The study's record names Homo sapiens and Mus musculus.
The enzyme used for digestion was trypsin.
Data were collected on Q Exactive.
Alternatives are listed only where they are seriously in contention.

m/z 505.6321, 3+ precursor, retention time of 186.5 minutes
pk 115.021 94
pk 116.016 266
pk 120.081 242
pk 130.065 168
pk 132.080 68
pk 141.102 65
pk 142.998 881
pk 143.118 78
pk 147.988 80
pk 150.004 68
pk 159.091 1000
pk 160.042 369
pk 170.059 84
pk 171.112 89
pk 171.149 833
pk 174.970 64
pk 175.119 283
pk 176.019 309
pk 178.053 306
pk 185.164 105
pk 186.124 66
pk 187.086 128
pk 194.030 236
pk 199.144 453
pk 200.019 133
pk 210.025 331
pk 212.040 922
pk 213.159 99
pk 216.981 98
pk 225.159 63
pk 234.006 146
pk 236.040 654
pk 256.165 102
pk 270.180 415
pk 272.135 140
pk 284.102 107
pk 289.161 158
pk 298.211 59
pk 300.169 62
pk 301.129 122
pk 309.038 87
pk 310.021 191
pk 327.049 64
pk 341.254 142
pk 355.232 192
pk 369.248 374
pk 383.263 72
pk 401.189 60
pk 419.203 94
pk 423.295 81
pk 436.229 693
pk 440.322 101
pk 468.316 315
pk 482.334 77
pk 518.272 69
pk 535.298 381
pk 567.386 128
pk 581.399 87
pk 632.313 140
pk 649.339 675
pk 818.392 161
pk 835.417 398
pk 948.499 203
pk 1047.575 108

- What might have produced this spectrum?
  VVVGIVLWNVFNR (99%)

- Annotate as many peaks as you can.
  120.081 (imm F), 143.118 (internal GI-CO), 159.091 (imm W), 171.112 (internal GI), 171.149 (a2), 175.119 (y1), 185.164 (internal IV-CO), 199.144 (b2), 213.159 (internal IV), 256.165 (internal VVG), 270.180 (internal VGI), 272.135 (y2-NH3), 289.161 (y2), 298.211 (b3), 300.169 (internal LW), 301.129 (internal WN), 355.232 (b4), 369.248 (internal VVGI), 383.263 (internal GIVL), 419.203 (y3-NH3), 436.229 (y3), 440.322 (a5), 468.316 (b5), 518.272 (y4-NH3), 535.298 (y4), 567.386 (b6), 632.313 (y5-NH3), 649.339 (y5), 818.392 (y6-NH3), 835.417 (y6), 948.499 (y7), 1047.575 (y8)

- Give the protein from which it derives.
  Apoptosis-inducing factor 1, mitochondrial (Aifm1, Q9Z0X1, Mus musculus), residues 571 to 583 (other genes whose proteins hold it: 1).

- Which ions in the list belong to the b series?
  b2, b3, b4, b5 and b6.